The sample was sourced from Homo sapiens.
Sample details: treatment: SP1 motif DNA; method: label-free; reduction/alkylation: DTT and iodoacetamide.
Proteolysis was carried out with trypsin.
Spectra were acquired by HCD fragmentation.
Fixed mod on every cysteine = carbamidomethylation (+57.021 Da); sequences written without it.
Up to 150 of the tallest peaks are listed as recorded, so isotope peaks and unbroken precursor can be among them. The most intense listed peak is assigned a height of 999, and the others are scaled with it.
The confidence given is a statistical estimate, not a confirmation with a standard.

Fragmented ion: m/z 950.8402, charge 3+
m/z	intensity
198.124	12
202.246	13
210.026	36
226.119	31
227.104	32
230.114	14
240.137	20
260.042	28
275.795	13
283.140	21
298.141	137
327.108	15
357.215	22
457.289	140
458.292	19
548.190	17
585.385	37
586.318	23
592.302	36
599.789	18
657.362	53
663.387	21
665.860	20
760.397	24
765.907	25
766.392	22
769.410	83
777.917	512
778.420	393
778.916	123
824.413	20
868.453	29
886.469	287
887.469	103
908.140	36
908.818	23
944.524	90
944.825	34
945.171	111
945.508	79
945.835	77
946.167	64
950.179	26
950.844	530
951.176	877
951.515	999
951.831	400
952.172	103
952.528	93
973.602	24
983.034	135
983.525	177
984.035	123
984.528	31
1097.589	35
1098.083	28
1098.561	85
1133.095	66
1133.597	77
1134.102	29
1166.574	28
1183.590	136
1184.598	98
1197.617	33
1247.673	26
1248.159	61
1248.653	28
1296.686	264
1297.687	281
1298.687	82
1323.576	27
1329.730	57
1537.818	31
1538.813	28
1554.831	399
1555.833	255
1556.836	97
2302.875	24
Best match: KEVTQATQPEAIPQGTNITEEKPGRK
Estimated probability: 0.90
Formula: C121H204N36O43
Source protein: BCL-6 corepressor (BCOR, Q6W2J9)
Taxon: Homo sapiens
Residues the ladder does not order: E2-V3, T4-Q5, T7-Q8, E10-A11, P13-Q14, G15-I18, T19-E21, P23-K26
Fragment annotation: p+++ iso2 951.515 | p+++ iso1 951.176 | p+++ 950.844 | y14++ 777.917 | y14 1554.831 | y14++ iso1 778.420 | b8 886.469 | b12 iso1 1297.687 | b12 1296.686 | y14 iso1 1555.833 | b9 983.525 | y4 457.289 | int(PEA) 298.141 | b11 1183.590 | y18++ 983.034 | y14++ iso2 778.916 | p-NH3+++ 945.171 | b8 iso1 887.469 | b11 iso1 1184.598 | y14 iso2 1556.836 | y8 944.524 | y14-NH3++ 769.410 | b12 iso2 1298.687 | p-NH3+++ iso1 945.508 | y21++ iso1 1133.597 | p-NH3+++ iso2 945.835 | y21++ 1133.095 | p-NH3+++ iso3 946.167 | y12 1329.730 | b6 657.362 | y5 585.385 | b11++ 592.302 | y25+++ 908.140 | y20++ 1097.589 | p-H2O+++ 944.825 | b22++ 1197.617 | int(PE) 227.104 | b9 iso1 984.528 | y14-NH3 1537.818 | int(QP) 226.119 | b8-H2O 868.453 | y21++ iso2 1134.102 | b11-NH3 1166.574 | y14-NH3 iso1 1538.813 | y20++ iso1 1098.083 | y23++ 1247.673 | b5 586.318 | b3 357.215 | int(PQG) 283.140 | b2-H2O 240.137 | y4 iso1 458.292 | int(TQ) 230.114 | int(QP-CO) 198.124